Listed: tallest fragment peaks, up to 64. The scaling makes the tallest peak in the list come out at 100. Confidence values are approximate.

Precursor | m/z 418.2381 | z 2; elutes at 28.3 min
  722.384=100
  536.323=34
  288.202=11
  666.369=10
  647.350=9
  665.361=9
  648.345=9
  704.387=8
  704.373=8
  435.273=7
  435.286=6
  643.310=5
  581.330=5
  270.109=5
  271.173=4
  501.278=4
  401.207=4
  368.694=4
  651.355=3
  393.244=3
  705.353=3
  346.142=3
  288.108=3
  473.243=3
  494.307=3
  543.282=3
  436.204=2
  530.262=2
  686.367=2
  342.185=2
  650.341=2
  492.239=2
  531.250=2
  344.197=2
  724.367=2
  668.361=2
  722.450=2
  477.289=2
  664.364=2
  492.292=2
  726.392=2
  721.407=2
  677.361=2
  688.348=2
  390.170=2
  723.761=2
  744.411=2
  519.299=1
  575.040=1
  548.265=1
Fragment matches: 722.384 (y6) | 536.323 (y4) | 288.202 (y2) | 647.350 (y5-H2O) | 665.361 (y5) | 648.345 (y5-NH3) | 704.373 (y6-H2O) | 435.273 (y3) | 271.173 (y2-NH3) | 401.207 (b4) | 705.353 (y6-NH3) | 530.262 (b5-H2O) | 519.299 (y4-NH3) | 548.265 (b5)
Match: LGETFLR (high, 99%)
Modified residues: none; Chemical formula: C38H62N10O11; Calculated mass: 834.4600 Da; Source protein: Urease subunit alpha 2 (ureC2, Q57CE8); Residues: 373-379; Species: Brucella abortus

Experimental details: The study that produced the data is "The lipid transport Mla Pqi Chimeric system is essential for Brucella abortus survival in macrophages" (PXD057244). organism=Brucella abortus. Sample details: material: cell lysate; extract: Strep-tag affinity pull-down of MpcA (MagStrep XT beads). Enzyme: trypsin. Tandem mass spectra were obtained on timsTOF Pro.